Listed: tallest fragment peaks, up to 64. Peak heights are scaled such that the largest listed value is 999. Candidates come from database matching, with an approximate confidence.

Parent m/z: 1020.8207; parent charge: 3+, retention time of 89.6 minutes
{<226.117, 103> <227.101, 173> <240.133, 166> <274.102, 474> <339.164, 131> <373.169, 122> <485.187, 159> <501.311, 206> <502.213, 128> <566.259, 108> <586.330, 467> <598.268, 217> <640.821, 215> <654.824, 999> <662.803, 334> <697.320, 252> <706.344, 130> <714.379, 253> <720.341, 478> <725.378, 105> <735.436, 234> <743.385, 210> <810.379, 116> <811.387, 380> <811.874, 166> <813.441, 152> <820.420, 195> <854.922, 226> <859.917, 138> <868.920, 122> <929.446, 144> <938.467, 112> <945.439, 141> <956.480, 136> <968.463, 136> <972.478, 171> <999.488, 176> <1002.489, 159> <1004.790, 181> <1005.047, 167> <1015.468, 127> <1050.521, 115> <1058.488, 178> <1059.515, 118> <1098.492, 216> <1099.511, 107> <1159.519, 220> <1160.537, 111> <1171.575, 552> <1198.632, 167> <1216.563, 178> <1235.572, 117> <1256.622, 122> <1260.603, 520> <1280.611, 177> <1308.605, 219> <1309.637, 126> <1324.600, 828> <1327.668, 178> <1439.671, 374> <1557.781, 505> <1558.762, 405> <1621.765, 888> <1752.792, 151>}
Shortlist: {"SADVEKLADELHMPSLPEMM[+15.9949]FGDNVLR": "60%", "SADVEKLADELHMPSLPEM[+15.9949]MFGDNVLR": "35%"}
Positional isomers that this scan does not fully resolve.
Protein: TIP41-like protein (TIPRL, O75663)
Observed mass: 3059.440 Da
Labelled peaks, taking the likeliest candidate:
{<226.117, 103>[?] <227.101, 173>[internal PE] <240.133, 166>[?] <274.102, 474>[b(3)] <339.164, 131>[?] <373.169, 122>[b(4)] <485.187, 159>[?] <501.311, 206>[y(4)] <502.213, 128>[b(5)] <566.259, 108>[?] <586.330, 467>[?] <598.268, 217>[?] <640.821, 215>[?] <654.824, 999>[b(12)^2] <662.803, 334>[y(11)^2] <697.320, 252>[?] <706.344, 130>[?] <714.379, 253>[?] <720.341, 478>[b(13)^2] <725.378, 105>[b(7)-H2O] <735.436, 234>[?] <743.385, 210>[b(7)] <810.379, 116>[?] <811.387, 380>[y(14)^2] <811.874, 166>[?] <813.441, 152>[?] <820.420, 195>[y(7)] <854.922, 226>[?] <859.917, 138>[b(16)-H2O^2] <868.920, 122>[b(16)^2] <929.446, 144>[b(9)] <938.467, 112>[?] <945.439, 141>[y(16)^2] <956.480, 136>[?] <968.463, 136>[?] <972.478, 171>[?] <999.488, 176>[?] <1002.489, 159>[?] <1004.790, 181>[?] <1005.047, 167>[?] <1015.468, 127>[?] <1050.521, 115>[?] <1058.488, 178>[b(10)] <1059.515, 118>[?] <1098.492, 216>[y(9)] <1099.511, 107>[?] <1159.519, 220>[y(20)^2] <1160.537, 111>[?] <1171.575, 552>[b(11)] <1198.632, 167>[?] <1216.563, 178>[?] <1235.572, 117>[?] <1256.622, 122>[?] <1260.603, 520>[?] <1280.611, 177>[?] <1308.605, 219>[?] <1309.637, 126>[?] <1324.600, 828>[y(11)] <1327.668, 178>[?] <1439.671, 374>[b(13)] <1557.781, 505>[?] <1558.762, 405>[?] <1621.765, 888>[y(14)] <1752.792, 151>[y(15)]}

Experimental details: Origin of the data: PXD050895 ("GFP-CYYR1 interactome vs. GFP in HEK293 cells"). Sample species: Homo sapiens. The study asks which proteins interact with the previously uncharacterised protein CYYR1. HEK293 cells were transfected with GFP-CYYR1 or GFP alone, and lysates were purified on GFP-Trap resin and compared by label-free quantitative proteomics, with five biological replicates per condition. The proteins underwent trypsin digestion. Instrument used: Q Exactive HF-X. Fragmentation used: HCD.